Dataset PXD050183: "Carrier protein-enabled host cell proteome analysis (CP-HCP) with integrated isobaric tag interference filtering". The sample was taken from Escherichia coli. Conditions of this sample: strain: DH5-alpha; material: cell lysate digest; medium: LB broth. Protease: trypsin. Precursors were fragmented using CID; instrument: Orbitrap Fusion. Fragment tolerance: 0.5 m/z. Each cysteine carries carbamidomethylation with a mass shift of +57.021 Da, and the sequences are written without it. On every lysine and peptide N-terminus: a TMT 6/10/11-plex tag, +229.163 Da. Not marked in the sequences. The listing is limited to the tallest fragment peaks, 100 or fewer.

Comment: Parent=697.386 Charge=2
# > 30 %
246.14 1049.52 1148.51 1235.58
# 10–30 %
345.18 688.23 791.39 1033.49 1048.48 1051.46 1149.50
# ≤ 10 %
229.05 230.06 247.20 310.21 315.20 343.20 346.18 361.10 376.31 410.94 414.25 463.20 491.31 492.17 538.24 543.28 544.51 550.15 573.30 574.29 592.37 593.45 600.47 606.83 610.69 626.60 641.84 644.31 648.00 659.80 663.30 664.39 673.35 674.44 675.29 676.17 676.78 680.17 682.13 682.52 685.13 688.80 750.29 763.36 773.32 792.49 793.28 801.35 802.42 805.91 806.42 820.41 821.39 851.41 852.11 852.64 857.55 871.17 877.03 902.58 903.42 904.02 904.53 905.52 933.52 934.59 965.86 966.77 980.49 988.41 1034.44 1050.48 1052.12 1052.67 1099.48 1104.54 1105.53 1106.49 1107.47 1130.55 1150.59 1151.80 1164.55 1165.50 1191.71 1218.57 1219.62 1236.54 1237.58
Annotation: 229.05 is y2-NH3, 246.14 is y2, 315.20 is a1, 343.20 is b1, 361.10 is y3, 414.25 is b2, 543.28 is b3, 644.31 is b4, 688.23 is precursor-H2O²⁺, 750.29 is y6, 773.32 is b5-H2O, 791.39 is b5, 792.49 is b5 iso1, 851.41 is y7, 904.53 is b6, 905.52 is b6 iso1, 980.49 is y8, 1033.49 is b7, 1051.46 is y9, 1130.55 is b8-H2O, 1148.51 is b8, 1149.50 is b8 iso1, 1219.62 is b9
First choice: IAETFLEDAR
Match confidence: 99%
Lower-ranked matches: n/a
PTMs: only the fixed ones | Chemical formula: C59[13C]4H101N14[15N]O20 | Calculated mass: 1392.7452 Da | Explained intensity: 45% | Bonds covered: 9 of 9 | Protein: Purine nucleoside phosphorylase DeoD-type (deoD, P0ABP9) | Residues: 29-38 | Cleavage: one end was not made by the enzyme